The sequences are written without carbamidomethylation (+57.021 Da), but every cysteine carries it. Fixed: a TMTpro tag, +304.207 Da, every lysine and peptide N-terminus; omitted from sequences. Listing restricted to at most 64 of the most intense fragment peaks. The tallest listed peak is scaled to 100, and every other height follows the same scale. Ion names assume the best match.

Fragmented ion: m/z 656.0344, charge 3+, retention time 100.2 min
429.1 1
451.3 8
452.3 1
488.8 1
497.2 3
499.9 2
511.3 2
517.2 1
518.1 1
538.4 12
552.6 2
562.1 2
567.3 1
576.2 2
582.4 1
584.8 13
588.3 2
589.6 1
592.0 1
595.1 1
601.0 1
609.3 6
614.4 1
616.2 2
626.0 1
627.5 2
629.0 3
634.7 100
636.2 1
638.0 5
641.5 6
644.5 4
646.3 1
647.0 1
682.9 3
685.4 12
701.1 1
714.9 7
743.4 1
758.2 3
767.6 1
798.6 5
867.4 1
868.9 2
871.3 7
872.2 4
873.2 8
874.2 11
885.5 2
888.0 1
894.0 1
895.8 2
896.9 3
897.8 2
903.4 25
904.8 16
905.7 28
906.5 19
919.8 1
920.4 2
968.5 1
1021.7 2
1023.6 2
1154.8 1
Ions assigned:
451.3 → y1 +K
538.4 → y2 +S
685.4 → y3 +F
798.6 → y4 +I
511.3 → b6++
584.8 → b7++ +M[+15.9949]
641.5 → b8++ +I
714.9 → b9++ +F
452.3 → y1 isotope
Best match: RPMNAFM[+15.9949]IFSK
Assignment confidence: highly likely, 95%
Modified residues: oxidation on M7
Calculated monoisotopic mass: 1965.0825 Da
Mass error: -0.6 ppm
Matched intensity: 18%
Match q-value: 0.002
Protein: Protein capicua homolog (CIC, Q96RK0)
Taxon: Homo sapiens
Stretches of unproven order: R1-F6

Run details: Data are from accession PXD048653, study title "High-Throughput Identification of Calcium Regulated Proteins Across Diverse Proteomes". Source organism: Homo sapiens. The sample: strain: HEK293T; material: cell lysate, soluble fraction after heating; treatment: thermal gradient 42-62 °C (PISA); fraction: 2. The digest was prepared with trypsin. MS/MS on Orbitrap Eclipse, fragmentation by CID. Expect fragment mass errors of up to 0.5 m/z.